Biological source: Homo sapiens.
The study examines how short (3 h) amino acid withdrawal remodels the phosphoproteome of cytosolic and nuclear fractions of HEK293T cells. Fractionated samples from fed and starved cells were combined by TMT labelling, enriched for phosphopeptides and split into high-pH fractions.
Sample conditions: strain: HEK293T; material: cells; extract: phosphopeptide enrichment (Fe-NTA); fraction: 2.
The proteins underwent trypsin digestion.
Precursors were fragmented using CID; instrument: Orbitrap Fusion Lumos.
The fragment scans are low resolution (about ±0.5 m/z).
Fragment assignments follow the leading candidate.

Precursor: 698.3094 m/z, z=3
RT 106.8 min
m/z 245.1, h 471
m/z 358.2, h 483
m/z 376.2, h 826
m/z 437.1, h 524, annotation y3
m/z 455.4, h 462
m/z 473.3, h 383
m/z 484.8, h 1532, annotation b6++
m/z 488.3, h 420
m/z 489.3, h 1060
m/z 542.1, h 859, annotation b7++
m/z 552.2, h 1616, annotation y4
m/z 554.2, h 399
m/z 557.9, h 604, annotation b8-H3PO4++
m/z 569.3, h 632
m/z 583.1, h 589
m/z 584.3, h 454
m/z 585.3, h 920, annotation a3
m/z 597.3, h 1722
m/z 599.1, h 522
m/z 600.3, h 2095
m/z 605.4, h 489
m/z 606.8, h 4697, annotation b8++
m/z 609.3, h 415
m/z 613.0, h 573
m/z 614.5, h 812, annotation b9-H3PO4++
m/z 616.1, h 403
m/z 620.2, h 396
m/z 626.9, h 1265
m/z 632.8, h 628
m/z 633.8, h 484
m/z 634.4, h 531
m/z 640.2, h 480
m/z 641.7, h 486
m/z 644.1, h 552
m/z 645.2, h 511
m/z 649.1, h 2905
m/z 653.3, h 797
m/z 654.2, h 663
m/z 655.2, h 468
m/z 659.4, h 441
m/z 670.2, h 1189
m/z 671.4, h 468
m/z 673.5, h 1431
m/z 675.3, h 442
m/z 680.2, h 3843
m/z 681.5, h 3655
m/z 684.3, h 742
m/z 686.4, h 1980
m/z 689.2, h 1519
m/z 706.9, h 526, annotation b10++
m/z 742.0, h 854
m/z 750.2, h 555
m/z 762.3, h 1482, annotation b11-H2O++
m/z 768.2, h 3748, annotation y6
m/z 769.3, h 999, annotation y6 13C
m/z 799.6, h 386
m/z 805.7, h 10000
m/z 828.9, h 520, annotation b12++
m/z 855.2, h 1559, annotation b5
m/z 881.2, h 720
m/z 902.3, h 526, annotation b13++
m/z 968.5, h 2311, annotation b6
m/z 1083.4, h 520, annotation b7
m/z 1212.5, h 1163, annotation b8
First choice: (+229.16)-SES(+79.97)ELIDELSEDFDR (0.75) / (+229.16)-S(+79.97)ESELIDELSEDFDR (0.20)
The fragments leave the site open.
From protein: Calpastatin (CAST, P20810)
Protein's organism: Homo sapiens